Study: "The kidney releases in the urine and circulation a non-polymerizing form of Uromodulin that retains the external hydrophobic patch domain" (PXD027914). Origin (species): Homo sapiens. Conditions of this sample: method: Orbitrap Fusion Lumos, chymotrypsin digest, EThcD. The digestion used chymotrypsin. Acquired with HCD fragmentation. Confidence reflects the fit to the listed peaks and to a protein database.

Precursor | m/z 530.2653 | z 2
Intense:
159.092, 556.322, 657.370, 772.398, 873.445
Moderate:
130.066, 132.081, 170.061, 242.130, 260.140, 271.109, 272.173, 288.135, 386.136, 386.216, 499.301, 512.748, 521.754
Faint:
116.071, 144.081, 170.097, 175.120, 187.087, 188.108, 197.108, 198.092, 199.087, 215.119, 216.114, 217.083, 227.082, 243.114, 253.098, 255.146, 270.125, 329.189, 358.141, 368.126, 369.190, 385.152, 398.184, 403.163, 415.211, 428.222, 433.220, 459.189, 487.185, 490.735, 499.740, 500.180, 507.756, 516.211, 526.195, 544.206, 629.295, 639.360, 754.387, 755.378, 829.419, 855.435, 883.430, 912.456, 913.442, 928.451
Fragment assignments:
175.120 → y1 +R
272.173 → y2 +P
386.216 → y3 +N
499.301 → y4 +I
556.322 → y5 +G
657.370 → y6 +T
329.189 → y6 2+
772.398 → y7 +D
873.445 → y8 +T
288.135 → b2 +WT
403.163 → b3 +D
255.146 → y2-NH3
369.190 → y3-NH3
639.360 → y6-H2O
754.387 → y7-H2O
755.378 → y7-NH3
855.435 → y8-H2O
428.222 → y8-H2O 2+
270.125 → b2-H2O
385.152 → b3-H2O
260.140 → a2
521.754 → p-NH3 2+
217.083 → internal-TD
159.092 → immonium W
Peptide: WTDTGINPR, very high
Monoisotopic mass: 1058.5145 Da
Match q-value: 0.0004
Protein: Pro-epidermal growth factor (EGF, P01133)
Location: 614-622
Protein's organism: Homo sapiens
Neutral mass: 1058.516 Da
Cleavage: one end was not made by the enzyme
Residues whose order the peaks leave open: none